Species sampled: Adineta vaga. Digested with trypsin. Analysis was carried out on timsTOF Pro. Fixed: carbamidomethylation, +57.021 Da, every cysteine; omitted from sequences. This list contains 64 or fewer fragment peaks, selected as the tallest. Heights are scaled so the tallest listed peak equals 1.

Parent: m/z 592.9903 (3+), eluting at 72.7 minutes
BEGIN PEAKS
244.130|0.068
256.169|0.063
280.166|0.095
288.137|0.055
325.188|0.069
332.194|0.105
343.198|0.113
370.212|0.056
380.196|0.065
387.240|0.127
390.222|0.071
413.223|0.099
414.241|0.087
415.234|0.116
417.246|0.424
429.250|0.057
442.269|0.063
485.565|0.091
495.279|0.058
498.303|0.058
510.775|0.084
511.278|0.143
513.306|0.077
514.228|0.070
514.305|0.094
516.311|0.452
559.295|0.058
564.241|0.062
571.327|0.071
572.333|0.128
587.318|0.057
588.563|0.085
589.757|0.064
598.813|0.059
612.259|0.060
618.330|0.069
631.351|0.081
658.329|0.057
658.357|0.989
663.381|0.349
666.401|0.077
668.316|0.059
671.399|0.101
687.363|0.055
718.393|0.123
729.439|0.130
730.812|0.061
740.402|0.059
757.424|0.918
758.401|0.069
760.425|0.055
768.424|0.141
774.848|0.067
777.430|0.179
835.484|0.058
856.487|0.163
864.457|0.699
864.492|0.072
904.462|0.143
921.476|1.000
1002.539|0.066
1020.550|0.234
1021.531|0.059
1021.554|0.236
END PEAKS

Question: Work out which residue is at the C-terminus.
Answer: Arginine, symbol R.

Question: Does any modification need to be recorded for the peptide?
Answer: The answer is no.

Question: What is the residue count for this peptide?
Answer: It contains 16 residues.

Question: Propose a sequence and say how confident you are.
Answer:
* DKVPFAVVGSNFVLER	0.99

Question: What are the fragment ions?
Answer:
y(3) 417.246
y(4) 516.311
y(5) 663.381
y(5)^2 332.194
y(6) 777.430
y(7) 864.457
y(8) 921.476
y(9) 1020.550
y(9)^2 510.775
b(2) 244.130
b(3) 343.198
b(5) 587.318
b(6) 658.357
b(7) 757.424
b(8) 856.487
y(4)-H2O 498.303
y(8)-NH3 904.462
y(9)-H2O 1002.539
b(3)-H2O 325.188
b(7)-NH3 740.402
b(7)-H2O^2 370.212
internal VPFA 415.234
internal PFAVV 514.305
internal PFAVVG 571.327
y(9)+i 1021.554

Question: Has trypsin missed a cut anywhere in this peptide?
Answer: The peptide has 1, after K2.